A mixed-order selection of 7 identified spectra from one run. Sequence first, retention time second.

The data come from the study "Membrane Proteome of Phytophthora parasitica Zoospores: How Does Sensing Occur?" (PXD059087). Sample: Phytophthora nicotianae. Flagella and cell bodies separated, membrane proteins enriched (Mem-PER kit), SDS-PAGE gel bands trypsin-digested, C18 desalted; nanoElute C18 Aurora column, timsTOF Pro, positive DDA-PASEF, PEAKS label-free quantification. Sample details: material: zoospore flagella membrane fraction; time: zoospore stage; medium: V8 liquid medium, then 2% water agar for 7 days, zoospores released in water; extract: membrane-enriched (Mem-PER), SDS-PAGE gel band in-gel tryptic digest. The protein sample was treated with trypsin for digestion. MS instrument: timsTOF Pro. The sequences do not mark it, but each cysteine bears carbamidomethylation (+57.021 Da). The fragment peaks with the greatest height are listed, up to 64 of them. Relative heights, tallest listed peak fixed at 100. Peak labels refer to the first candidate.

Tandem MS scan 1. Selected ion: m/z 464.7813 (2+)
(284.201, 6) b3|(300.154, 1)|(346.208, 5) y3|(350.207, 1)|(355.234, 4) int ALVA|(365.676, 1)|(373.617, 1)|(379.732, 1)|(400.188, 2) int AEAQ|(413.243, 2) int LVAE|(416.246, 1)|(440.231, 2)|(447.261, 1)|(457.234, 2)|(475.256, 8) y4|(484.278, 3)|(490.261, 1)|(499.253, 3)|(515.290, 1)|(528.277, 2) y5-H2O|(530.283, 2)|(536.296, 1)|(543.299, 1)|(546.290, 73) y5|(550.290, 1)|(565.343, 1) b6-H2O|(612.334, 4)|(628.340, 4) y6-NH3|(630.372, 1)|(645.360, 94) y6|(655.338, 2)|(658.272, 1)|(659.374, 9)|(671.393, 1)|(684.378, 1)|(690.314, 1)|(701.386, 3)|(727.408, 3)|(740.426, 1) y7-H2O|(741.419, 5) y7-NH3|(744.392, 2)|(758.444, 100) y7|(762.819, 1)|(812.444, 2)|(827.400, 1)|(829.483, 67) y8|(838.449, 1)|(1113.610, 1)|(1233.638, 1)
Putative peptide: VALVAEAQK (prob. 0.99)
RT (min): 12.2

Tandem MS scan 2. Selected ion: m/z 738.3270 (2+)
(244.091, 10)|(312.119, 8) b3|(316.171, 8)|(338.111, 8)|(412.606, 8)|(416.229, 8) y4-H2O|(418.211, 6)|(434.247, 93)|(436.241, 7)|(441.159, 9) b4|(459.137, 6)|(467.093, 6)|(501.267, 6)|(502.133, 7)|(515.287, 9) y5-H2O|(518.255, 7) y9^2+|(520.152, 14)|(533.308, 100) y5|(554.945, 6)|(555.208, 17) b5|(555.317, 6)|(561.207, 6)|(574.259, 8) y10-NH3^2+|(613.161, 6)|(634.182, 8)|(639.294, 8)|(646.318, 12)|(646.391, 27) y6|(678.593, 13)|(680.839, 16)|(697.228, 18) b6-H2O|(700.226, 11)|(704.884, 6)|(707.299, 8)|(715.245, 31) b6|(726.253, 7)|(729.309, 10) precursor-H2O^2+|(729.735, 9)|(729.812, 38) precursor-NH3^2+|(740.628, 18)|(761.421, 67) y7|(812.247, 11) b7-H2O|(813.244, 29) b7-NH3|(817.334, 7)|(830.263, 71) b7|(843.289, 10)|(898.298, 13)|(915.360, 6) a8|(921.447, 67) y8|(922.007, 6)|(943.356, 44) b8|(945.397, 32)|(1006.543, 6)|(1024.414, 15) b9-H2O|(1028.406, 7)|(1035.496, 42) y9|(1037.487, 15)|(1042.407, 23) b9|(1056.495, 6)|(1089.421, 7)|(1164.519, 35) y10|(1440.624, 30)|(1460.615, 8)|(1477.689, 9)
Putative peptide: [-17.0265]-QAEENCDIVTGTR (prob. 0.99)
RT (min): 19.8

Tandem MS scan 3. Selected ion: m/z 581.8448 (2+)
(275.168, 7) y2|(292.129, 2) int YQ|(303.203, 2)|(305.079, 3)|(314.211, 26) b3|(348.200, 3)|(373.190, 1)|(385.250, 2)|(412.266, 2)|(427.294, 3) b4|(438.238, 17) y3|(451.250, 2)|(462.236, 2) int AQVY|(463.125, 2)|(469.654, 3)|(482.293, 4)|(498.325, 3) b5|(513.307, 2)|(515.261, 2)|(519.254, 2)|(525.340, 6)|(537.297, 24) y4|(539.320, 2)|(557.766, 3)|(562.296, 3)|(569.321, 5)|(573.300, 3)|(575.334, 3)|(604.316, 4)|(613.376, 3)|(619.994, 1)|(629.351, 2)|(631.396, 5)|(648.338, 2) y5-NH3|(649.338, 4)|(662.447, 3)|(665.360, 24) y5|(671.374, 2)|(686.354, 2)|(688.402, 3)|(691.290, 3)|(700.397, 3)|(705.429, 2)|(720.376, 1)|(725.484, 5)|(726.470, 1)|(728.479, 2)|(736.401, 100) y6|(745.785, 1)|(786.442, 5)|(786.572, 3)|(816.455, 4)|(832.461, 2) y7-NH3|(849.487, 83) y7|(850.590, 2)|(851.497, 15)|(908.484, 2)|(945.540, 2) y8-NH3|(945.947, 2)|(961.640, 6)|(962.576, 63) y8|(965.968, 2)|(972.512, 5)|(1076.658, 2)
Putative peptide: SLLIAQVYQK (prob. 0.99)
RT (min): 28.0

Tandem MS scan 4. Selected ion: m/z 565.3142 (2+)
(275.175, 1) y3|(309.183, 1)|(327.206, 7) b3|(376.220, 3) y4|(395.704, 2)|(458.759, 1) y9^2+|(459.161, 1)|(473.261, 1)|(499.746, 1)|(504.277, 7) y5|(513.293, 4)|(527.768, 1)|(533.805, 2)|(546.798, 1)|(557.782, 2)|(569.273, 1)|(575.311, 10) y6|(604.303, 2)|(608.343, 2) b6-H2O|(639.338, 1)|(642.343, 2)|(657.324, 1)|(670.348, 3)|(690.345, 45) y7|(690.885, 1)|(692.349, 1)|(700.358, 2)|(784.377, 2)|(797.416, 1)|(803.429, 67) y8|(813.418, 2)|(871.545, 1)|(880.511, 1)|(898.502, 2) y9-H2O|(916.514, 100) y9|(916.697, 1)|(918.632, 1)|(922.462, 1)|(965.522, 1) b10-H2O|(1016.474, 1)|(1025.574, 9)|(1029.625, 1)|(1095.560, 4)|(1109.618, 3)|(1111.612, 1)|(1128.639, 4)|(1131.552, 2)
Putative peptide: NVLIDAQTGAK (prob. 0.99)
RT (min): 15.4

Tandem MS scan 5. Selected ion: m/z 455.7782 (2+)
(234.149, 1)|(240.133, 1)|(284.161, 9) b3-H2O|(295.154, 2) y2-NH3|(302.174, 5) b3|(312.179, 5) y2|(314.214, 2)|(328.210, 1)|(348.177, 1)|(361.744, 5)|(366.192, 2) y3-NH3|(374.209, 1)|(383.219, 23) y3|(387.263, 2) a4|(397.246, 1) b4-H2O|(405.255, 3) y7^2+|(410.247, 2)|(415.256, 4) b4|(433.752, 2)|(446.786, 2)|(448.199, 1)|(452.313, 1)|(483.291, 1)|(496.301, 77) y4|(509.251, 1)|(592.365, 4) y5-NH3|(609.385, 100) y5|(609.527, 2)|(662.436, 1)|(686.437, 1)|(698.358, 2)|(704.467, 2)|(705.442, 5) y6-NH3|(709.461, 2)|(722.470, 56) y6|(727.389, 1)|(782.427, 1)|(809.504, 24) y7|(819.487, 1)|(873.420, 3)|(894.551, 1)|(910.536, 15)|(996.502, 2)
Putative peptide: TSLIIAHR (prob. 0.99)
RT (min): 10.8

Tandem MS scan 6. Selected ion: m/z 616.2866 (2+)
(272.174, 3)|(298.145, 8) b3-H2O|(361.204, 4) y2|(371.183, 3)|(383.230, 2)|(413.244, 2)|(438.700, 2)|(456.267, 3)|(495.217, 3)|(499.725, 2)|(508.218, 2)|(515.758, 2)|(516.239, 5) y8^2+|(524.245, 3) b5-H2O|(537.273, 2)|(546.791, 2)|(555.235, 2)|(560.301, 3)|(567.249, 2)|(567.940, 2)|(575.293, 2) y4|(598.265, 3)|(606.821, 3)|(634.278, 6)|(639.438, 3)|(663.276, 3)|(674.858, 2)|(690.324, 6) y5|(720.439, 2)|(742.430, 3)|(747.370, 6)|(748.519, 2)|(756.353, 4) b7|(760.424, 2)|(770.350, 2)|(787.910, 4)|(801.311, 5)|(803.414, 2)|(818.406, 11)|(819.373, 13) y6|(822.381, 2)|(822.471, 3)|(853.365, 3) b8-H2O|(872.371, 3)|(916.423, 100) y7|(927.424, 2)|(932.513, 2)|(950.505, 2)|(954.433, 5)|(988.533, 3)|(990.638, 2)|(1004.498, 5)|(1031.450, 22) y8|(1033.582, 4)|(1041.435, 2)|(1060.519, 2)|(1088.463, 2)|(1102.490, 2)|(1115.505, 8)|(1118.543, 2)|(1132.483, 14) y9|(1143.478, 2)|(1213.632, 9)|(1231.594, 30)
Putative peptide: VTDPEDVDWR (prob. 0.99)
RT (min): 20.6

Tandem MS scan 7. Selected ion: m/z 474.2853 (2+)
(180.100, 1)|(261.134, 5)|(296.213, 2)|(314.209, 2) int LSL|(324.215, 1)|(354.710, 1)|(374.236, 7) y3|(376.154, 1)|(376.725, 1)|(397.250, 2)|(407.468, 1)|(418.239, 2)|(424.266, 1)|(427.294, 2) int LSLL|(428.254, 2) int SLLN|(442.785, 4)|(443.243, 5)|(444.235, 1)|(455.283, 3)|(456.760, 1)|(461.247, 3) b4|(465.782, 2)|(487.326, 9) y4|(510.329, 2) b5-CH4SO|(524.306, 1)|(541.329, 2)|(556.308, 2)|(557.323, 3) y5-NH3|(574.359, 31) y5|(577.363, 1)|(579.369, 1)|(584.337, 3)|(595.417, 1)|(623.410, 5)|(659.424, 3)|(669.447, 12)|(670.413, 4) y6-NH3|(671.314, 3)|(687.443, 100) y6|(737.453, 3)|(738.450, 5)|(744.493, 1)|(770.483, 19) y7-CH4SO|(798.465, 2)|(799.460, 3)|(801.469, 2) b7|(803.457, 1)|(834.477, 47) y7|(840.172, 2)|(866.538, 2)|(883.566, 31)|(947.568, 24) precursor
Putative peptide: LM[+15.9949]LSLLNK (prob. 0.99)
RT (min): 28.2